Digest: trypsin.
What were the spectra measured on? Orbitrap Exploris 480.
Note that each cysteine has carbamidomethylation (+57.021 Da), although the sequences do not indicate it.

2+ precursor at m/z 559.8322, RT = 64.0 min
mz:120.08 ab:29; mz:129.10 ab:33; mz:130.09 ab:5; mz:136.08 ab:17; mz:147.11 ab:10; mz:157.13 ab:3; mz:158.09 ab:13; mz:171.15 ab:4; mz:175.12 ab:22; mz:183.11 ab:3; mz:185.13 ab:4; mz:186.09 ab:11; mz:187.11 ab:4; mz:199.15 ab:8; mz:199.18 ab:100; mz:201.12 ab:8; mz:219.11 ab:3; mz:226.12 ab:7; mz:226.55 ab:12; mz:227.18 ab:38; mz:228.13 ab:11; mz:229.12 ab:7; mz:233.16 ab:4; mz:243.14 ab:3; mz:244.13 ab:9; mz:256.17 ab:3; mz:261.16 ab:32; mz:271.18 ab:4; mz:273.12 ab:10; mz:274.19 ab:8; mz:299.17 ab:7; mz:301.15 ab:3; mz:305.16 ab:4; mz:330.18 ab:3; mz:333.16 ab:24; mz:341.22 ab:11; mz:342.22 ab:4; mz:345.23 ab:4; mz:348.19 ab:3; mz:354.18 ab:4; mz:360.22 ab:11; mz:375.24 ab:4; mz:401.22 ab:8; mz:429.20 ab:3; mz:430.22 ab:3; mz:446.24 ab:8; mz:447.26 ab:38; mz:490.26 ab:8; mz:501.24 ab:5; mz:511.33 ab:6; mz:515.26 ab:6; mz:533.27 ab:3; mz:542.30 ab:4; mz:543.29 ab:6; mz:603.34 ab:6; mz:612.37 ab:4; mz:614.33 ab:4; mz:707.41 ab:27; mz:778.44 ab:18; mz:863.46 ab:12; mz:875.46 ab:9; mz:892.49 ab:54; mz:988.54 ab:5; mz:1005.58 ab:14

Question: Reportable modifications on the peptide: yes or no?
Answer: No, none.

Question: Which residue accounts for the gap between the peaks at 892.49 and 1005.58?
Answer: The step is 113.09; leucine or isoleucine (L/I) has residue mass 113.08 and matches it.

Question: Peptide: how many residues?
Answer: Number of residues: 10.

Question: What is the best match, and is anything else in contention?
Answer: ILNAFISVNK
How sure: 99%

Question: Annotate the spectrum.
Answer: 120.08 imm(F), 129.10 y1-H2O, 130.09 y1-NH3, 147.11 y1, 158.09 int NA-CO, 183.11 int IS-H2O, 186.09 int NA, 187.11 int SV, 199.18 a2, 201.12 int IS, 219.11 int AF, 227.18 b2, 228.13 int LN, 243.14 y2-H2O, 244.13 y2-NH3, 261.16 y2, 299.17 int LNA, 301.15 int SVN, 330.18 int FIS-H2O, 333.16 int NAF, 341.22 b3, 348.19 int FIS, 360.22 y3, 430.22 y4-NH3, 446.24 int LNAF, 447.26 y4, 707.41 y6, 778.44 y7, 875.46 y8-NH3, 892.49 y8, 988.54 y9-NH3, 1005.58 y9